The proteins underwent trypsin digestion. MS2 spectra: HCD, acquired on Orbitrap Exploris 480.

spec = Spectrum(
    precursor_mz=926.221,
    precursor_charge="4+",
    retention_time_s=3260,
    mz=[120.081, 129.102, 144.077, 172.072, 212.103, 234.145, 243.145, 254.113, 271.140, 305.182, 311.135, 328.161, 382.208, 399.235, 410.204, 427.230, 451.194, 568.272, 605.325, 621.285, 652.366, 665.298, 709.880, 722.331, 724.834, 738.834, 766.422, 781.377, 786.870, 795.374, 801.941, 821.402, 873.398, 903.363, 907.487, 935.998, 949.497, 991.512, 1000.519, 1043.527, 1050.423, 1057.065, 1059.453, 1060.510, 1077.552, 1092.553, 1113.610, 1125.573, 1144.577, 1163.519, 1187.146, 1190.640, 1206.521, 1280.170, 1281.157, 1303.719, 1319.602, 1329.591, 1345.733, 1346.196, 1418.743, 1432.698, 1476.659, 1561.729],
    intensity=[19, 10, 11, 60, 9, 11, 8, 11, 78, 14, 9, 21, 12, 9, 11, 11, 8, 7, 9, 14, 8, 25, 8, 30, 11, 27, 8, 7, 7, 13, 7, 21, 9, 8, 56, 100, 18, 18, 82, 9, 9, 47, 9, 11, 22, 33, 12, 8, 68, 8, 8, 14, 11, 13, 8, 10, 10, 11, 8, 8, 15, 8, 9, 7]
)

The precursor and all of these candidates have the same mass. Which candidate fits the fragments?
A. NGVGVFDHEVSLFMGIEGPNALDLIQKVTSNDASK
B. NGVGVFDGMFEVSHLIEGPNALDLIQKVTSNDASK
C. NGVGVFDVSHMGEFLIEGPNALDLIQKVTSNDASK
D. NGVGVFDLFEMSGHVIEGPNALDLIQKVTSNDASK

C

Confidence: 99%
Peak assignments:
935.998 → y18^2+
1000.519 → y19^2+
271.140 → b3
1144.577 → y32^3+
172.072 → b2
907.487 → y17^2+
1057.065 → y20^2+
1092.553 → y30^3+
722.331 → y7
738.834 → b14^2+
665.298 → b13^2+
1077.552 → y10
328.161 → b4
821.402 → y8
120.081 → imm(F)
991.512 → y19-H2O^2+
949.497 → y9
1418.743 → y13
305.182 → y3
621.285 → y6
1190.640 → y11
795.374 → b15^2+
1280.170 → y24^2+
1113.610 → y21^2+
254.113 → b3-NH3
234.145 → y2
1329.591 → b13
410.204 → b5-NH3
144.077 → a2
427.230 → b5
129.102 → y1-H2O
1303.719 → y12
399.235 → a5
605.325 → y17^3+
311.135 → b4-NH3
1043.527 → y29^3+
1476.659 → b14
212.103 → internal-PN
709.880 → y13^2+
1187.146 → y22^2+
766.422 → y14^2+
243.145 → a3
1125.573 → y31^3+
652.366 → y12^2+
801.941 → y15^2+
786.870 → b15-NH3^2+